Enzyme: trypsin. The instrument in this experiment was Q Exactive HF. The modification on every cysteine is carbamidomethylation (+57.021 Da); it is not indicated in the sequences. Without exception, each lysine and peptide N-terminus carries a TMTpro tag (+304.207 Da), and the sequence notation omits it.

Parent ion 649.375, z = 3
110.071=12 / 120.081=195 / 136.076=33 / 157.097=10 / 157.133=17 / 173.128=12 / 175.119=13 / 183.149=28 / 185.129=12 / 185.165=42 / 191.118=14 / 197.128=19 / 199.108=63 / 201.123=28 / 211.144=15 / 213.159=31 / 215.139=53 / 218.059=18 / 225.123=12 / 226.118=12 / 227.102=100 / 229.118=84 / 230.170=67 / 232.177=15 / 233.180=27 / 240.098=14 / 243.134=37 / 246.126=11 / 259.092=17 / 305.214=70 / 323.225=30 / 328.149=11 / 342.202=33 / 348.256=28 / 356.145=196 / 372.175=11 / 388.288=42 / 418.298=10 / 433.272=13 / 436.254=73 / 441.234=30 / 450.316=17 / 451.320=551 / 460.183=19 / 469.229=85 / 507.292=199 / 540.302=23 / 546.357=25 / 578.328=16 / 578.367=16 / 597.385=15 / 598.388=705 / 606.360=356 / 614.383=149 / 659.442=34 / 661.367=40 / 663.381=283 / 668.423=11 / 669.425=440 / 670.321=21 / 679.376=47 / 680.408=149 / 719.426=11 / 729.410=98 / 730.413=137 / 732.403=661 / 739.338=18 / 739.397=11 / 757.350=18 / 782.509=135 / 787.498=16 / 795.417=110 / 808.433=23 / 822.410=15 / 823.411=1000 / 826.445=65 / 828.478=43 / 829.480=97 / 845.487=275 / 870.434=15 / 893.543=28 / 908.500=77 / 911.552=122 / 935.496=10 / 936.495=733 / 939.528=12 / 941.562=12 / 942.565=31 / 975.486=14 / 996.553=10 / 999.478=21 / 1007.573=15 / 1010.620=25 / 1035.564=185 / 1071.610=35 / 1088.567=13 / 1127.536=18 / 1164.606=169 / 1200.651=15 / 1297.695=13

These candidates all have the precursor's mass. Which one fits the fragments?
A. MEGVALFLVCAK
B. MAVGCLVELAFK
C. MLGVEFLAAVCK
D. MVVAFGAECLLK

B
Compare the matched b and y ions: 2 for A, 14 for B, 3 for C and 2 for D.

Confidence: confident, 99%
Peaks accounted for: 823.411 is b5, 936.495 is b6, 598.388 is y2, 451.320 is y1, 669.425 is y3, 606.360 is b3, 663.381 is b4, 507.292 is b2, 120.081 is immonium F, 1035.564 is b7, 1164.606 is b8, 782.509 is y4, 911.552 is y5, 795.417 is a5, 229.118 is int(VE), 908.500 is a6, 436.254 is b1, 305.214 is whole tag, 215.139 is int(EL-CO), 185.165 is int(LV-CO), 243.134 is int(EL), 342.202 is int(LVE), 213.159 is int(LV), 893.543 is y5-H2O, 201.123 is int(VE-CO), 1010.620 is y6, 218.059 is int(GC), 157.133 is int(LA-CO), 578.367 is a3, 1007.573 is a7, 225.123 is int(EL-H2O), 185.129 is int(LA), 157.097 is int(VG)